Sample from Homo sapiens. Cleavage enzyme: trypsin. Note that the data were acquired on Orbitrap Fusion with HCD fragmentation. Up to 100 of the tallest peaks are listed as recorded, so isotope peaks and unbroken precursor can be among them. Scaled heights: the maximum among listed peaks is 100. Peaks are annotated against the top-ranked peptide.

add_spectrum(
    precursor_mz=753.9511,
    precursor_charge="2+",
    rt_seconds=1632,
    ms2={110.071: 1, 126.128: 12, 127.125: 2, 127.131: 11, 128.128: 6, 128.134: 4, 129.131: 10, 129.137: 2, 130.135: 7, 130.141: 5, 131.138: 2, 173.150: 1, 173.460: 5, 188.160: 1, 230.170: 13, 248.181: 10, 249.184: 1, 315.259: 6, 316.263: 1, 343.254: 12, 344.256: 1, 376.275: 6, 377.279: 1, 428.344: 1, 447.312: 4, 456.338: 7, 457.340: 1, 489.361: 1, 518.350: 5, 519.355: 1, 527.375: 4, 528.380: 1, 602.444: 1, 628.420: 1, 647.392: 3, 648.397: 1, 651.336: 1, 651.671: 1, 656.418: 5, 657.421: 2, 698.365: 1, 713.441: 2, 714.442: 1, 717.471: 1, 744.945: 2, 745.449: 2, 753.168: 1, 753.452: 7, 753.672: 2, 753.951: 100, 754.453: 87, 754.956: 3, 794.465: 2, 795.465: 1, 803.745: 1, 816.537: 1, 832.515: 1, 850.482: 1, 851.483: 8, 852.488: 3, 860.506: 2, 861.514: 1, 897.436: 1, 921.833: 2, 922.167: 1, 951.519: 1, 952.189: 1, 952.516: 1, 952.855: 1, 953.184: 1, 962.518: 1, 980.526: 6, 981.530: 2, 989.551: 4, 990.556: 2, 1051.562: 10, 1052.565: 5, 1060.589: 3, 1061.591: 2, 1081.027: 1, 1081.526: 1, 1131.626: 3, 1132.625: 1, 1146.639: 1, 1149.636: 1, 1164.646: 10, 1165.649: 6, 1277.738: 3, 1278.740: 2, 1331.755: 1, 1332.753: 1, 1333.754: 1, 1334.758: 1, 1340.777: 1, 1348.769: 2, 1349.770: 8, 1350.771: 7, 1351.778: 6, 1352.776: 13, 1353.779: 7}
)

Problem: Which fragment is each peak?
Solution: 376.275 is y1 +K(tmt), 447.312 is y2 +A, 518.350 is y3 +A, 647.392 is y4 +E, 794.465 is y5 +F, 851.483 is y6 +G, 980.526 is y7 +E, 1051.562 is y8 +A, 1164.646 is y9 +I, 343.254 is b1 +(tmt)-I, 456.338 is b2 +I, 527.375 is b3 +A, 656.418 is b4 +E, 713.441 is b5 +G, 860.506 is b6 +F, 989.551 is b7 +E, 1060.589 is b8 +A, 1131.626 is b9 +A, 962.518 is y7-H2O, 1146.639 is y9-H2O, 315.259 is a1, 428.344 is a2, 628.420 is a4, 832.515 is a6, 744.945 is precursor-H2O 2+, 753.951 is precursor 2+, 230.170 is intact tag, 126.128 is tag reporter, 127.125 is tag reporter, 127.131 is tag reporter, 128.128 is tag reporter, 128.134 is tag reporter, 129.131 is tag reporter, 129.137 is tag reporter, 130.135 is tag reporter, 130.141 is tag reporter, 131.138 is tag reporter, 316.263 is a1 iso1, 344.256 is b1 iso1, 377.279 is y1 iso1, 457.340 is b2 iso1, 519.355 is y3 iso1, 528.380 is b3 iso1, 648.397 is y4 iso1, 657.421 is b4 iso1, 714.442 is b5 iso1, 745.449 is precursor-H2O 2+ iso1, 754.453 is precursor 2+ iso1, 754.956 is precursor 2+ iso2, 795.465 is y5 iso1, 852.488 is y6 iso1, 861.514 is b6 iso1, 981.530 is y7 iso1, 990.556 is b7 iso1, 1052.565 is y8 iso1, 1061.591 is b8 iso1, 1132.625 is b9 iso1, 1165.649 is y9 iso1

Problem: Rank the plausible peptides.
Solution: (tmt)-IIAEGFEAAK(tmt)
Reliability: confident

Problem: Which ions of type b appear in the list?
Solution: b1, b2, b3, b4, b5, b6, b7, b8 and b9.

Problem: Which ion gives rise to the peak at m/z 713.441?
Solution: The m/z 713.441 peak is b5, meaning the first 5 residues (IIAEG), charge 1+.

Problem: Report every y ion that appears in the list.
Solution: y1, y2, y3, y4, y5, y6, y7, y8 and y9.